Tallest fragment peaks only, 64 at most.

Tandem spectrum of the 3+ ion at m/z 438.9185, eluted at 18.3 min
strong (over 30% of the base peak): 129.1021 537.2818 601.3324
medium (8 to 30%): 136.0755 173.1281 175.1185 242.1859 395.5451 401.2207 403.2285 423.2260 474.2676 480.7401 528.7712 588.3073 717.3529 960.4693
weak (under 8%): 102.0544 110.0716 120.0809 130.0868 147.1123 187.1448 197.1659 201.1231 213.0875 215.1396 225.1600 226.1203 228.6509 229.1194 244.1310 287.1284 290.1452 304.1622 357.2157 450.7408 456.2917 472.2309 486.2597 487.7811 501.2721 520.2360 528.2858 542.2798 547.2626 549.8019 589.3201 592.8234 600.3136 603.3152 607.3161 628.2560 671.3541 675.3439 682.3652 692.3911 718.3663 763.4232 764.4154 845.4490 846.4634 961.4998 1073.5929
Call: LKLDKENALDR
How sure: 0.50
Other candidates: LKLDKENAIDR (0.50)
Neutral mass: 1313.734 Da
Ion assignments, taking the likeliest candidate:
  537.2818 y9^2+
  601.3324 y10^2+
  480.7401 y8^2+
  175.1185 y1
  423.2260 y7^2+
  588.3073 y5
  717.3529 y6
  401.2207 y10^3+
  403.2285 y3
  474.2676 y4
  960.4693 y8
  528.7712 y9-17^2+
  242.1859 b2
  102.0544 imm(E)
  845.4490 y7
  201.1231 LD-28 internal
  290.1452 y2
  244.1310 DK internal
  472.2309 y8-17^2+
  225.1600 b2-17
  229.1194 LD internal

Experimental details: The sample was prepared from Homo sapiens. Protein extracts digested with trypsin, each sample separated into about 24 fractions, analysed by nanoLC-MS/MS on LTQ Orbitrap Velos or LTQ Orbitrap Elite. Precursors were fragmented using HCD.